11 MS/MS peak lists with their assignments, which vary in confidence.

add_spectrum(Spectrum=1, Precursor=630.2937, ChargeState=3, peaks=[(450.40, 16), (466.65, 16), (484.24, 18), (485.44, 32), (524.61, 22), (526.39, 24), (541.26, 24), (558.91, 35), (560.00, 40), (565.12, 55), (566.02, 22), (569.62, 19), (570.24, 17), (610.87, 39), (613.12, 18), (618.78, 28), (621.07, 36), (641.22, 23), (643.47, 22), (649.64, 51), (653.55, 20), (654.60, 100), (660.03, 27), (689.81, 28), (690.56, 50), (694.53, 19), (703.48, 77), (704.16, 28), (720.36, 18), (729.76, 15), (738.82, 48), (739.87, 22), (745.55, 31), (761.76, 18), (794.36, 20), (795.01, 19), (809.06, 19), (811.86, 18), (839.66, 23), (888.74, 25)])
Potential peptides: {"IGNQASAT[Phospho]ERQS[Phospho]LVVR": "60%", "IGNQAS[Phospho]ATERQS[Phospho]LVVR": "25%"}
These differ only in where the modification sits.
Marked peaks, taking the likeliest candidate: 660.03: y10++; 703.48: y11++; 738.82: y12++; 888.74: y15++; 484.24: b5; 618.78: b11++; 653.55: b12-H3PO4++ or y5; 839.66: y15-H3PO4++ or y7-H3PO4

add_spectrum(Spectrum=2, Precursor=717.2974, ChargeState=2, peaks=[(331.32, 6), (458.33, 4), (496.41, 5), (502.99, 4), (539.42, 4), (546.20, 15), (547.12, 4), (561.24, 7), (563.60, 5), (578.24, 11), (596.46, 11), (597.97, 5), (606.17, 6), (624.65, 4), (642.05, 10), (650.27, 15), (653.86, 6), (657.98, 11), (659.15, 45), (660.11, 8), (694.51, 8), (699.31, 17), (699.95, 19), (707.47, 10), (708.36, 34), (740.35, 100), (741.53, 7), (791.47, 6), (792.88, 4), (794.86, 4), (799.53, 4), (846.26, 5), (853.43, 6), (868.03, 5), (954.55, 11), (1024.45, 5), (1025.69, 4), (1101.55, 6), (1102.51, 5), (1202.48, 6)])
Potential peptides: {"QLS[Phospho]ATLPM[Oxidation]S[Phospho]PGR": "95%"}
Marked peaks: 740.35: y6; 853.43: y7; 954.55: y8; 694.51: b6; 791.47: b7; 1202.48: b10; 596.46: b6-H3PO4; 708.36: precursor-H2O++; 741.53: y6 M+1

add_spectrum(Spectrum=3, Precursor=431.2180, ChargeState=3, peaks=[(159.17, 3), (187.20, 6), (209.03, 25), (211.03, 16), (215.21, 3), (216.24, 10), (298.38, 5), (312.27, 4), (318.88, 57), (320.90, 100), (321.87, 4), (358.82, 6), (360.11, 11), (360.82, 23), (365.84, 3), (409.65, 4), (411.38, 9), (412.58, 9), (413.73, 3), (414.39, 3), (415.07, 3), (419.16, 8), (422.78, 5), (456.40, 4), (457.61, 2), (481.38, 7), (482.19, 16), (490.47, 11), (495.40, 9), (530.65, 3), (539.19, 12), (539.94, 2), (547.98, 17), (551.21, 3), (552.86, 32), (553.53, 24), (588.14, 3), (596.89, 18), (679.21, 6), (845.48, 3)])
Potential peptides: {"VDST[Phospho]LTLAVHR": "50%", "VDS[Phospho]TLTLAVHR": "40%", "VDSTLT[Phospho]LAVHR": "10%"}
These differ only in where the modification sits.
Marked peaks, taking the likeliest candidate: 312.27: y2; 411.38: y3; 539.19: y9++; 360.11: y9+++; 596.89: y10++; 215.21: b2; 490.47: y9-H3PO4++; 547.98: y10-H3PO4++; 187.20: a2; 482.19: y4 or b9-H2O++

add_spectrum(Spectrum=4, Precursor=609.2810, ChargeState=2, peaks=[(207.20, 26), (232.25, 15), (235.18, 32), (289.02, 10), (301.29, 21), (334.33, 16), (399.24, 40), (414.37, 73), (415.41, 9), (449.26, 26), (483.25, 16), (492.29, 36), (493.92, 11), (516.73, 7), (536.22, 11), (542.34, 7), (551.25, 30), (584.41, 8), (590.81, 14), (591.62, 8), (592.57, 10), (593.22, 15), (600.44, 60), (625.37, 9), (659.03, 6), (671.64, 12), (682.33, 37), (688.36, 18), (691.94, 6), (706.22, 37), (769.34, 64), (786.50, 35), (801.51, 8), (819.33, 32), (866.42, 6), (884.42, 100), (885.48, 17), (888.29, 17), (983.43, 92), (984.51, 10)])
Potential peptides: {"SFVDSGILS[Phospho]GR": "99%"}
Marked peaks: 232.25: y2; 399.24: y3; 625.37: y5; 682.33: y6; 769.34: y7; 884.42: y8; 983.43: y9; 492.29: y9++; 235.18: b2; 334.33: b3; 449.26: b4; 536.22: b5; 593.22: b6; 706.22: b7; 819.33: b8; 301.29: y3-H3PO4; 414.37: y4-H3PO4; 584.41: y6-H3PO4; 786.50: y8-H3PO4; 866.42: y8-H2O; 516.73: y10-H3PO4++; 688.36: b7-H2O; 801.51: b8-H2O; 888.29: b9-H3PO4; 207.20: a2; 600.44: precursor-H2O++; 415.41: y4-H3PO4 M+1; 984.51: y9 M+1

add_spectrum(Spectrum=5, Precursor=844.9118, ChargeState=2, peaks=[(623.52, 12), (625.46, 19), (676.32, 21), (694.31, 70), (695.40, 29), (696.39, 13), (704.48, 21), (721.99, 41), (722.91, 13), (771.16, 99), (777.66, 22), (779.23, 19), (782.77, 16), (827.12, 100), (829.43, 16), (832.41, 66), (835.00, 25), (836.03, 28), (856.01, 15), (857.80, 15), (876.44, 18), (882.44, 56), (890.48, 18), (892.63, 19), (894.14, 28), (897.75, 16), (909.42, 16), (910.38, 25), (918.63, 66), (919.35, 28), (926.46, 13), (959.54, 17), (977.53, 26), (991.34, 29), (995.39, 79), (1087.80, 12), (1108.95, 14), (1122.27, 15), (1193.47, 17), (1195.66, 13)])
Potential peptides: {"TAM[Oxidation]SSSILST[Phospho]PVLSAK": "80%", "TAM[Oxidation]SSSILS[Phospho]TPVLSAK": "10%"}
These differ only in where the modification sits.
Marked peaks, taking the likeliest candidate: 882.44: y8; 995.39: y9; 1195.66: y11; 694.31: b7; 676.32: b7-H2O; 876.44: b9-H2O; 977.53: b10-H3PO4 or y9-H2O; 836.03: precursor-H2O++; 695.40: b7 M+1

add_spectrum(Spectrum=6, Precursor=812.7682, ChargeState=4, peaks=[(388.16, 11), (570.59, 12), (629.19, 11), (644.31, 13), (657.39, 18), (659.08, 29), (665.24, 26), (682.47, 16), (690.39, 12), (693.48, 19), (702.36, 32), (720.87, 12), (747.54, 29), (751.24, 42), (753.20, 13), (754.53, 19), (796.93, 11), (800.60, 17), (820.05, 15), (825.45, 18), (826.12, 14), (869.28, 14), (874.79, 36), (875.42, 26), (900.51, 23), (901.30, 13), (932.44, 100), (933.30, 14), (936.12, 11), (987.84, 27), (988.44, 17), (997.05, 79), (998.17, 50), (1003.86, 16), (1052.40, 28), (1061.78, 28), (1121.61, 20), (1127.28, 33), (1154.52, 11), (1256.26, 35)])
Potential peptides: {"AAADS[Phospho]DEEEEEEDDDDDSYHNPDQY[Phospho]GK": "65%", "AAADS[Phospho]DEEEEEEDDDDDSY[Phospho]HNPDQYGK": "20%"}
These differ only in where the modification sits.
Marked peaks, taking the likeliest candidate: 690.39: y5; 874.79: y14++; 932.44: y15++; 997.05: y16++; 1061.78: y17++; 869.28: b8; 1127.28: b10; 1256.26: b11; 987.84: y16-H2O++; 1052.40: y17-H2O++

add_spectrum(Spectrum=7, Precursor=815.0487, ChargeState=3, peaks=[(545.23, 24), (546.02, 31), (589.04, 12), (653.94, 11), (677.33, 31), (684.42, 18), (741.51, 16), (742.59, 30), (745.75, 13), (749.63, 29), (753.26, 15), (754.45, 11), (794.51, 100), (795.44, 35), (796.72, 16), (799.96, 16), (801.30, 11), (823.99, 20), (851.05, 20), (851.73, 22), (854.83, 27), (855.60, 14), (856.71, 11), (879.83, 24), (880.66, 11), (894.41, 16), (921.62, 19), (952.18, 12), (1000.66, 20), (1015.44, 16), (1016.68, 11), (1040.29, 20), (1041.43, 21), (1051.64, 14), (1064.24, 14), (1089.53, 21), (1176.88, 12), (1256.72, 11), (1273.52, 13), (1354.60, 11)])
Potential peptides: {"T[Phospho]PGPGLSPVSFFSPAPT[Phospho]PTGAGIK": "35%", "TPGPGLS[Phospho]PVSFFSPAPT[Phospho]PTGAGIK": "35%", "TPGPGLS[Phospho]PVSFFSPAPTPT[Phospho]GAGIK": "5%", "T[Phospho]PGPGLSPVSFFSPAPTPT[Phospho]GAGIK": "5%"}
These differ only in where the modification sits.
Marked peaks, taking the likeliest candidate: 546.02: y6; 1089.53: y11; 545.23: y11++; 589.04: y12++; 1354.60: b13; 1064.24: b21++; 894.41: y10-H3PO4; 677.33: b14-H3PO4++; 801.30: b16-H2O++; 851.73: b17-H3PO4++

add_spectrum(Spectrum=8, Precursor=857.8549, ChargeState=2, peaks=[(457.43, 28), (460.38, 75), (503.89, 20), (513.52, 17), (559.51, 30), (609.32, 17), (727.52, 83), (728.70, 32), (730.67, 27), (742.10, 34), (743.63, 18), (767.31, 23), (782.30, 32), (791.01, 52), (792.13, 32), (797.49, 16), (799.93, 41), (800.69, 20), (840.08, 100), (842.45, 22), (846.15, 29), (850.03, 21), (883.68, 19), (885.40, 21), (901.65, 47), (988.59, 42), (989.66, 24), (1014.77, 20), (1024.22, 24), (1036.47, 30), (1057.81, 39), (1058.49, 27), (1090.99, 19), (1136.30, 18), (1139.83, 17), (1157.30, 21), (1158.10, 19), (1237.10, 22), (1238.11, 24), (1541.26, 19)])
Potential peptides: {"S[Phospho]SGS[Phospho]FTSSSPAVTAIR": "35%", "SS[Phospho]GS[Phospho]FTSSSPAVTAIR": "20%", "S[Phospho]S[Phospho]GSFTSSSPAVTAIR": "10%", "S[Phospho]SGSFT[Phospho]SSSPAVTAIR": "5%"}
These differ only in where the modification sits.
Marked peaks, taking the likeliest candidate: 460.38: y4; 559.51: y5; 727.52: y7; 901.65: y9; 988.59: y10; 883.68: y9-H2O; 1058.49: b11-H3PO4; 728.70: y7 M+1; 989.66: y10 M+1

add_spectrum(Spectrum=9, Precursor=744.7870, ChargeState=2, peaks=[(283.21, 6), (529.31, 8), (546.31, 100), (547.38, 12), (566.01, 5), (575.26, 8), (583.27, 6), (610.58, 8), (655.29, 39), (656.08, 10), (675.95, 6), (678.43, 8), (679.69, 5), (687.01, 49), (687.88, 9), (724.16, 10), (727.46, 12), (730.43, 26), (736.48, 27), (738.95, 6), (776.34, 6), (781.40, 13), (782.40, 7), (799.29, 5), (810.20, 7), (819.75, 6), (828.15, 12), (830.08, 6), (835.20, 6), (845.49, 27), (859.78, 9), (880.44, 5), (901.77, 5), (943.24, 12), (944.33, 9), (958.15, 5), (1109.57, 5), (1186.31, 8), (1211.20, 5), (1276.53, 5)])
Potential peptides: {"RGS[Phospho]ANM[Oxidation]DDGWQR": "99%"}
Marked peaks: 546.31: y4; 776.34: y6; 566.01: b5; 828.15: b7; 943.24: b8; 1186.31: b10; 529.31: y4-NH3; 283.21: b3-H3PO4; 730.43: b7-H3PO4; 810.20: b7-H2O; 845.49: b8-H3PO4; 547.38: y4 M+1; 944.33: b8 M+1

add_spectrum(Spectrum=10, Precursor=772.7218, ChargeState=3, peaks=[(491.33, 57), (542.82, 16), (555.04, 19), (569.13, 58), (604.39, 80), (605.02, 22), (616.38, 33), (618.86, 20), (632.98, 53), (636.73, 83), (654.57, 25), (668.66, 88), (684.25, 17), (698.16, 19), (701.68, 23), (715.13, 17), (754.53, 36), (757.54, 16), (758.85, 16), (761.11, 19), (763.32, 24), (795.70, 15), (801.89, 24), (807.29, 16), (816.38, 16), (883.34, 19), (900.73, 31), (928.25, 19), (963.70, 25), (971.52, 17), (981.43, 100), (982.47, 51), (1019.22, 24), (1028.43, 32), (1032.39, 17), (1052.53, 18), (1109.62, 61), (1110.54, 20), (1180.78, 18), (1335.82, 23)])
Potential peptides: {"AVRPPM[Oxidation]GVAAGIAGAPTS[Phospho]PGSLSR": "75%", "AVRPPM[Oxidation]GVAAGIAGAPT[Phospho]SPGSLSR": "15%"}
These differ only in where the modification sits.
Marked peaks, taking the likeliest candidate: 616.38: y6; 981.43: y9; 491.33: y9++; 1052.53: y10; 1109.62: y11; 569.13: b12++; 604.39: b13++; 632.98: b14++; 1335.82: b15; 668.66: b15++; 928.25: b20++; 971.52: b21++; 1028.43: b22++; 698.16: y16-H3PO4++; 801.89: b18-H3PO4++; 1019.22: b22-H2O++; 982.47: y9 M+1; 1110.54: y11 M+1

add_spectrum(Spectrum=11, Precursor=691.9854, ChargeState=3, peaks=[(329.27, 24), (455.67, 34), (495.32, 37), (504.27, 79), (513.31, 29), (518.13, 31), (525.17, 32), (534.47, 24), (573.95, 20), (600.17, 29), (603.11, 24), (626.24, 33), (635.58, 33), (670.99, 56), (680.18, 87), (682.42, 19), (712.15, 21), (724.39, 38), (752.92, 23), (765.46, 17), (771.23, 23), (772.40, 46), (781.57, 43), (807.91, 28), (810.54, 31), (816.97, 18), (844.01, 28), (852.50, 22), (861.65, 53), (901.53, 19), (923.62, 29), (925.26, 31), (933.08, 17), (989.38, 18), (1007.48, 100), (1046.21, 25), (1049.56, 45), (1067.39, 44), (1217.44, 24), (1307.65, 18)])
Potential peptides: {"DAALAAGTWPLPGYGS[Phospho]GSFR": "55%", "DAALAAGTWPLPGYGSGS[Phospho]FR": "20%", "DAALAAGTWPLPGY[Phospho]GSGSFR": "10%"}
These differ only in where the modification sits.
Marked peaks, taking the likeliest candidate: 1007.48: y9; 504.27: y9++; 1217.44: y11; 752.92: y13++; 781.57: y14++; 816.97: y15++; 852.50: y16++; 513.31: b6; 1067.39: b11; 534.47: b11++; 989.38: y9-H2O; 600.17: y11-H2O++; 807.91: y15-H2O++; 525.17: b11-H2O++; 573.95: b12-H2O++; 901.53: b19-H3PO4++; 455.67: y8++ or y9-H3PO4++

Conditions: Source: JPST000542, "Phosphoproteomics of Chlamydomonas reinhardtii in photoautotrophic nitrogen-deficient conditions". The study asks which phosphorylation events depend on the kinase TAR1 in Chlamydomonas reinhardtii under photoautotrophic nitrogen-deficient conditions with air containing 5% CO2. Wild type, the tar1-1 mutant and a third line (C1, probably a complemented line) were sampled at 0, 0.5 and 6 h, with four replicates each, for phosphoproteomics. The protease here was trypsin. The instrument was LTQ Orbitrap. Low-resolution MS/MS; allow 0.5 m/z on fragment masses.